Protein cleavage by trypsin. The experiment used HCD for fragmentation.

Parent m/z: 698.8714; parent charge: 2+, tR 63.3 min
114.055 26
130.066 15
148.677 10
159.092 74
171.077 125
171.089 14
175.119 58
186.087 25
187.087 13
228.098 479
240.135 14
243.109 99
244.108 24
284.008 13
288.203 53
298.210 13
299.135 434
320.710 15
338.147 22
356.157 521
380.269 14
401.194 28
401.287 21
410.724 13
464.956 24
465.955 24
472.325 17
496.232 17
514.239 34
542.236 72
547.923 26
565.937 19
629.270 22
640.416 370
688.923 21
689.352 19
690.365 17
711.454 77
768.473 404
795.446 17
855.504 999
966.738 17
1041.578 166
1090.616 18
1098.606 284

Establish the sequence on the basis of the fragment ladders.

The uncharged mass of the precursor at m/z 698.8714 (2+) is 1395.728 Da.

We read the y series from the C-terminus, starting from water plus a proton (19.018):
y1 175.119: +156.101 = R
y2 288.203: +113.084 = L/I
y3 401.287: +113.084 = L/I
y4 472.325: +71.038 = A
y6 640.416: +168.091 = a gap that fits A + P (order open)
y7 711.454: +71.038 = A
y8 768.473: +57.019 = G
y9 855.504: +87.031 = S
y10 1041.578: +186.074 = W
y11 1098.606: +57.028 = G
Step from the final y ion to the whole peptide (MH+): 298.13 = a gap that this step does not resolve

Series: b; read from: N-terminus; start: a proton (1.007):
b1 114.055: +113.048 = A with the terminal +42.01
b2 171.077: +57.022 = G
b3 228.098: +57.021 = G
b4 299.135: +71.037 = A
b5 356.157: +57.022 = G
b6 542.236: +186.079 = W
b7 629.270: +87.034 = S

That gives (+42.01)-AGGAGWSGA[gap 168.091]ALLR; these steps do not settle the rest. Each L may be isoleucine.

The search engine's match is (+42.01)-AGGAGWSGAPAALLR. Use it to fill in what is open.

PA accounts for the 168.091 gap (calc. 168.090).
Total: 1395.726 Da calculated, 1395.728 Da from the precursor.

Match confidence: 0.99
Annotated peaks:
ion	m/z
y1 +R	175.119
y2 +L	288.203
y3 +L	401.287
y4 +A	472.325
y6 +PA	640.416
y7 +A	711.454
y8 +G	768.473
y9 +S	855.504
y10 +W	1041.578
y11 +G	1098.606
b1 +(+42.01)-A	114.055
b2 +G	171.077
b3 +G	228.098
b4 +A	299.135
b5 +G	356.157
b6 +W	542.236
b7 +S	629.270
b5-H2O	338.147
a6	514.239
precursor-NH3(2+)	690.365
int GGA	186.087
int APA	240.135
int GGAG	243.109
int GW	244.108
W immonium	159.092